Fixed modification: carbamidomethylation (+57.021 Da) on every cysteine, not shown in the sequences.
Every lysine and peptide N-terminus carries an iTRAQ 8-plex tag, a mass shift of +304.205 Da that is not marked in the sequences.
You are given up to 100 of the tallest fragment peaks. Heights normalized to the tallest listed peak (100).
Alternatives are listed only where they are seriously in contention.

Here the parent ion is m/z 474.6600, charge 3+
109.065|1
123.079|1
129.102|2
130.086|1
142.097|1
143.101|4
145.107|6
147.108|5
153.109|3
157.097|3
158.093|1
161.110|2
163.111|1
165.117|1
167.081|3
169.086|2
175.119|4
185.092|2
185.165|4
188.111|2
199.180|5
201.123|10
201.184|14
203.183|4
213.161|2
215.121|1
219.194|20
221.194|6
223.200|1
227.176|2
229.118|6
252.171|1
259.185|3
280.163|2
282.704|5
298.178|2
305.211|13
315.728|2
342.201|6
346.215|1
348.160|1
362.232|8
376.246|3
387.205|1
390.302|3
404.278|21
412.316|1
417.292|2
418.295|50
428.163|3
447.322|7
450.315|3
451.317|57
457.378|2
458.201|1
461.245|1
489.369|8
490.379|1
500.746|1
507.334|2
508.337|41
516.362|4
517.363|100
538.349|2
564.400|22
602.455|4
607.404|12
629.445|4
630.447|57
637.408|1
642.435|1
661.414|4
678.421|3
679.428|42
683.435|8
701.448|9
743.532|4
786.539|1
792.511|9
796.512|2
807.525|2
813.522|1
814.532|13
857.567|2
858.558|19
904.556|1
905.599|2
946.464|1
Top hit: VLLLDLK
Confidence: likely, 70%
Competing matches: n/a
Measured neutral mass: 1420.958 Da
Fragment assignments: 199.180 internal-LL-CO, 201.123 internal-LD-CO, 227.176 internal-LL, 229.118 internal-LD, 282.704 y2++, 305.211 cleaved tag, 342.201 internal-LLD, 404.278 b1, 451.317 y1, 489.369 a2, 517.363 b2, 564.400 y2, 602.455 a3, 630.447 b3, 661.414 y3-H2O, 679.428 y3, 743.532 b4, 792.511 y4, 858.558 b5, 905.599 y5

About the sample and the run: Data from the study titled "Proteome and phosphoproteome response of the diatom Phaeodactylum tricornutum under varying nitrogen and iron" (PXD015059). The sample was obtained from Phaeodactylum tricornutum. Sample conditions: material: cells. Proteolysis was carried out with trypsin. For these measurements the instrument was LTQ Orbitrap Velos.